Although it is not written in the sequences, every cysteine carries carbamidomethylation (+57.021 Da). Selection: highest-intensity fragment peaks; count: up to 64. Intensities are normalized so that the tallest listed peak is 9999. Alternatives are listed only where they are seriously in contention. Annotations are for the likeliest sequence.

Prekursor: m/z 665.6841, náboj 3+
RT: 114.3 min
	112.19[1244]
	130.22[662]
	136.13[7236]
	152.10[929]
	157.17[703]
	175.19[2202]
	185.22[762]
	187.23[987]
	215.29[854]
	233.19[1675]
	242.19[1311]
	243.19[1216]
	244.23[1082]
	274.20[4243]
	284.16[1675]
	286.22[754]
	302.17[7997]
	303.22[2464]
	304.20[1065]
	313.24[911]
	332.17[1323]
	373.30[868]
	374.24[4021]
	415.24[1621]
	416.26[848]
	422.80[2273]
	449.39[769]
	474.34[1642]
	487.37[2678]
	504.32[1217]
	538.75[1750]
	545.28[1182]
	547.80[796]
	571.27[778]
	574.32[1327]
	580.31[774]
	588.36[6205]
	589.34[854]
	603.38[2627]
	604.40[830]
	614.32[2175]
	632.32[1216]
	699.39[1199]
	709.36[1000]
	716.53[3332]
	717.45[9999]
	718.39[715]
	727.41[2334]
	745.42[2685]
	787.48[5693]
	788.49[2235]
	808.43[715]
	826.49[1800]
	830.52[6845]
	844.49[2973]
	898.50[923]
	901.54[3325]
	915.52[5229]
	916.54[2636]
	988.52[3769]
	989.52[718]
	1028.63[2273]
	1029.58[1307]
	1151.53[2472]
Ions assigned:
  175.19 y1
  303.22 y2
  152.10 y2 2+
  374.24 y3
  487.37 y4
  588.36 y5
  717.45 y6
  830.52 y7
  901.54 y8
  988.52 y9
  1151.53 y10
  545.28 b5
  632.32 b6
  745.42 b7
  373.30 b7 2+
  844.49 b8
  422.80 b8 2+
  504.32 b9 2+
  547.80 b10 2+
  286.22 y2-NH3
  571.27 y5-NH3
  699.39 y6-H2O
  614.32 b6-H2O
  727.41 b7-H2O
  574.32 b11-H2O 2+
  136.13 Y immonium
  589.34 y5 M+1
  718.39 y6 M+1
Peptide call: [+27.9949]-KSTAESIVYSALETLAQR
Est. probability: 80%
Could also be: K[+27.9949]STAESIVYSALETLAQR [5%]
Positional isomers that this scan does not fully resolve.
Observed mass: 1994.030 Da

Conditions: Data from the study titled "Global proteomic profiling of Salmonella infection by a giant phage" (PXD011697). Sample conditions: organism: Salmonella enterica serovar Typhimurium; material: cells; medium: M9CA medium with glucose. Peptides were generated by digestion with trypsin. The data come from Orbitrap Fusion Lumos. Fragment masses are of low resolution, good to about 0.5 m/z.